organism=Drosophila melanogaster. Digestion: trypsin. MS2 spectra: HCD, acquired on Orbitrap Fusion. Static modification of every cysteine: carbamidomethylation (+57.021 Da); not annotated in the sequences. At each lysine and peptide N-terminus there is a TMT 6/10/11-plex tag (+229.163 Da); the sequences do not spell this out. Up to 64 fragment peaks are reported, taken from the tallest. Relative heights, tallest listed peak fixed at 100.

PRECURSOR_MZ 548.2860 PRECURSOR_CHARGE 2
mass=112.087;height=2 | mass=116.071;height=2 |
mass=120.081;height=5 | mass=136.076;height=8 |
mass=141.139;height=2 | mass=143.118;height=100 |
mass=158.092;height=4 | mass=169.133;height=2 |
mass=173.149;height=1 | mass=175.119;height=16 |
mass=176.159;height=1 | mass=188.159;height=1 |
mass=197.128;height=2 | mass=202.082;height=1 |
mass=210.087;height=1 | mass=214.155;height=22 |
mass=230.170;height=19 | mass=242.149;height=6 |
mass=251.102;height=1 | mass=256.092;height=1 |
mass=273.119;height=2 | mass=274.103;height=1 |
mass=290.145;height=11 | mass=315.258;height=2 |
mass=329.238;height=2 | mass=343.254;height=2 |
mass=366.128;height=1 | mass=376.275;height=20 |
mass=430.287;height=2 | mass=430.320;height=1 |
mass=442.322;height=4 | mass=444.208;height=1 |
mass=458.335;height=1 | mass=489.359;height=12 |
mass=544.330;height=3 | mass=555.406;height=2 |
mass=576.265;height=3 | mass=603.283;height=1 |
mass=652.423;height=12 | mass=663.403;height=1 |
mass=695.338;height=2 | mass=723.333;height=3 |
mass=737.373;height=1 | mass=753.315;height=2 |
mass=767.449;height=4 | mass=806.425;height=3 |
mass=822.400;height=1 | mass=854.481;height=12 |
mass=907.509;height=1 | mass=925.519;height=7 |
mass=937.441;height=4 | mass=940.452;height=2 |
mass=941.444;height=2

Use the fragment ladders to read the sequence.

Since the precursor at m/z 548.2860 has charge 2+, its neutral mass is 1094.557 Da.

Starting from water plus a proton (19.018), the y series reads from the C-terminus:
y1 175.119: +156.101 = R
y2 290.145: +115.026 = D
y? 753.315: +463.170 = a stretch that the mass alone does not identify
From the final y ion to the whole peptide (MH+): 342.25 = L/I with the terminal +229.16

The b series is read from the N-terminus and starts from a proton (1.007):
b1 343.254: +342.247 = L/I with the terminal +229.16
b2 430.287: +87.033 = S
b3 544.330: +114.043 = N
b5 806.425: +262.095 = a mass that would fit D + F, or M + M
MH+ less water exceeds the last b ion by 271.13, corresponding to a mass that would fit D + R

That gives LSN<gap 262.095>DR; these steps do not settle the rest. Each L may be isoleucine.

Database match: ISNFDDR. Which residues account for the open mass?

FD accounts for the 262.095 gap (calc. 262.095).
Whole peptide: calculated 1094.556 Da, measured 1094.557.

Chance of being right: 95%
What each peak is:
ion	m/z
whole tag	230.170
y1+	175.119
y2+	290.145
F immonium	120.081
y1-NH3+	158.092
b3+	544.330
b5+	806.425
b1+	343.254
R-NH3 immonium	112.087
y2-NH3+	273.119
y6+	753.315
a1+	315.258
b2+	430.287